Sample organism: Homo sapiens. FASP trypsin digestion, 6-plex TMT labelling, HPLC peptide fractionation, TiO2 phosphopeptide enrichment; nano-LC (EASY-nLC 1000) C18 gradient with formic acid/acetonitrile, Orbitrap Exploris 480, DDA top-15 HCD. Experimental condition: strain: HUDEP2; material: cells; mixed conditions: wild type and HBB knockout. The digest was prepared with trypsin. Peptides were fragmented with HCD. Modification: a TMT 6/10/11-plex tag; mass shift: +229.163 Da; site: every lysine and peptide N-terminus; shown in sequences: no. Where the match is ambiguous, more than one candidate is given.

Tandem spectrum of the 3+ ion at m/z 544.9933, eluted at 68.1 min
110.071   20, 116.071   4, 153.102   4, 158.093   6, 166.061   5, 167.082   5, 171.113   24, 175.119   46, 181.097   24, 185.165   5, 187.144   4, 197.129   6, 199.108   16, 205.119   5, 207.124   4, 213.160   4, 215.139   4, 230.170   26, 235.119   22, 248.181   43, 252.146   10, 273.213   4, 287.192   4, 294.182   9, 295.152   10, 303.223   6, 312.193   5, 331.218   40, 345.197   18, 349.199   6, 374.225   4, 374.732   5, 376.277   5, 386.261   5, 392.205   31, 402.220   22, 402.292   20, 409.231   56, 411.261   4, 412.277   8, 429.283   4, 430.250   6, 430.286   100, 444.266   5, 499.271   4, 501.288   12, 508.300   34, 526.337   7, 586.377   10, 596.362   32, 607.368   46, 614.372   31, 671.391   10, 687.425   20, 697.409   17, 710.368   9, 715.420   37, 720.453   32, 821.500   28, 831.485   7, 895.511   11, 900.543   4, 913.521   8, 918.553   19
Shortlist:
1. TVPSTPTLVVPHR 99%
Share of listed intensity explained: 80%
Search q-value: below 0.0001
Source protein: Nucleoprotein TPR (TPR, P12270)
Order not fixed by the main ion series: P3-S4, P11-H12
Peaks accounted for:
mz,ion
110.071,immonium H
158.093,y1-NH3
171.113,TP-CO internal
175.119,y1
181.097,TP-H2O internal
185.165,LV-CO internal
187.144,TL-CO internal
197.129,VP internal
199.108,TP internal
205.119,y3++
207.124,PH-CO internal
213.160,LV internal
215.139,TL internal
230.170,whole tag
235.119,PH internal
294.182,PTL-H2O internal
295.152,y2-NH3
303.223,a1
312.193,PTL internal
331.218,b1
392.205,y3-NH3
402.292,a2
409.231,y3
411.261,PTLV internal
412.277,b2-H2O
430.286,b2
508.300,y4
586.377,a4
596.362,b4-H2O
607.368,y5
614.372,b4
687.425,a5
697.409,b5-H2O
715.420,b5
720.453,y6
821.500,y7
895.511,b7-H2O
900.543,y8-H2O
913.521,b7
918.553,y8